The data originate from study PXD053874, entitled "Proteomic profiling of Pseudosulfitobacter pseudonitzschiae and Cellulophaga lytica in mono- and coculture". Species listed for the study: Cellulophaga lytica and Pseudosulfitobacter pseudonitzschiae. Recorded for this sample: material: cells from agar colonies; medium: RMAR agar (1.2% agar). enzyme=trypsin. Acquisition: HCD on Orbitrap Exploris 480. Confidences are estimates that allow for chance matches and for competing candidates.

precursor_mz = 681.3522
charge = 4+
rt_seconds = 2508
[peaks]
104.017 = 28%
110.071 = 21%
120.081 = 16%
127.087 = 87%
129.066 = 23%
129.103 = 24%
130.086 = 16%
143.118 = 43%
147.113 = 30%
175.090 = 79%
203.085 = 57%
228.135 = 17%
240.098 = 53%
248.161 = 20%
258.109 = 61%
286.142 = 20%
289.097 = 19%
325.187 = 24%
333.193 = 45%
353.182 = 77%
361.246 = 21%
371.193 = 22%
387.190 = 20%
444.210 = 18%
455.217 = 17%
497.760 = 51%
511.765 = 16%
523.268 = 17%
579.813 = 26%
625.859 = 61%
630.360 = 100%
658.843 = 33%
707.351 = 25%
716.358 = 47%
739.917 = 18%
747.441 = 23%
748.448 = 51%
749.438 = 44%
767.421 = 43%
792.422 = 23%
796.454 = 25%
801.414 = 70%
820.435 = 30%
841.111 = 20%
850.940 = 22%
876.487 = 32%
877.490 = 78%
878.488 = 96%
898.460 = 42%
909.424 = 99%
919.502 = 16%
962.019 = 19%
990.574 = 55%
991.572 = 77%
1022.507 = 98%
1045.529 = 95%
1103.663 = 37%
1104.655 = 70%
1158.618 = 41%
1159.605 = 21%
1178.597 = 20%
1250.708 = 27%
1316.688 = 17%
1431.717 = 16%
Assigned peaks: immonium H = 110.07 | immonium F = 120.08 | y1-H2O = 129.10 | y1-NH3 = 130.09 | y1 = 147.11 | a2 = 175.09 | b2 = 203.09 | internal-VQ = 228.14 | internal-GID = 286.14 | y2 = 333.19 | internal-IDSA = 387.19 | b8++ = 455.22 | b9++ = 511.77 | y8++ = 523.27 | y9++ = 579.81 | y5 = 630.36 | y11++ = 658.84 | y12-H2O++ = 707.35 | y12++ = 716.36 | y6 = 767.42 | y14++ = 801.41 | y15++ = 850.94 | y7 = 898.46 | b8 = 909.42 | b9 = 1022.51 | y8 = 1045.53 | y9 = 1158.62 | b11 = 1178.60 | y11 = 1316.69 | y12 = 1431.72
Interpretation: AMVQLHDNIVGIDSAIFMHPTVWK
ID confidence: 99%
Monoisotopic mass: 2721.3771 Da | Error: +1.0 ppm | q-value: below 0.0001 | Protein: Glycine--tRNA ligase (glyQS, F0RFH7) | Position in protein: 55-78 | Residues whose order the peaks leave open: A1-M2, V3-N8, S14-A15, P20-V22